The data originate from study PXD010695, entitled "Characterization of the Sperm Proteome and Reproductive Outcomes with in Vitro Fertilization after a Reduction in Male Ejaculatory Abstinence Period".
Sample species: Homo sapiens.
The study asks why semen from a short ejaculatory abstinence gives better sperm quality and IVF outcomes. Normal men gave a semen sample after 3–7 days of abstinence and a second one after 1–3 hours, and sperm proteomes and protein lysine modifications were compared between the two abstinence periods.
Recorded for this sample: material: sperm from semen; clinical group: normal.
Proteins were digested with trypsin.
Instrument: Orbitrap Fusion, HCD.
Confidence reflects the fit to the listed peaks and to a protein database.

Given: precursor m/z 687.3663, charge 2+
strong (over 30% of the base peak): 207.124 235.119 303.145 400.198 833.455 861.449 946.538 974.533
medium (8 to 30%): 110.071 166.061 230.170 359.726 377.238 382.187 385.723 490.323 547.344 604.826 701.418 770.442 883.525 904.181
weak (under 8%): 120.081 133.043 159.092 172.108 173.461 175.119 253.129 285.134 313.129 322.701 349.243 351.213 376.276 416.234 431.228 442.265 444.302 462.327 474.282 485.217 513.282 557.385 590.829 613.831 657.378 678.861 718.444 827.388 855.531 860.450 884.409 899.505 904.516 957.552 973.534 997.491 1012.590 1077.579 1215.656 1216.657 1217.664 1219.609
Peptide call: (tmt)-FIGPGC(cam)LPHF (99%)
Modifications: a TMT 6/10/11-plex tag on the N-terminus and carbamidomethylation on C6; Formula: C63[13C]4H97N14[15N]O14S; Intensity explained: 73%; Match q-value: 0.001; Organism: Homo sapiens; Termini: one end was not made by the enzyme
Ion assignments: 110.071 = imm. H, 120.081 = imm. F, 133.043 = imm. C(cam), 207.124 = PH-CO internal, 230.170 = intact tag, 235.119 = PH internal, 285.134 = y2-H2O, 303.145 = y2, 349.243 = a1, 377.238 = b1, 382.187 = y3-H2O, 400.198 = y3, 462.327 = a2, 490.323 = b2, 513.282 = y4, 547.344 = b3, 604.826 = b9++, 701.418 = b5, 827.388 = y7, 833.455 = a6, 861.449 = b6, 884.409 = y8, 946.538 = a7, 974.533 = b7, 997.491 = y9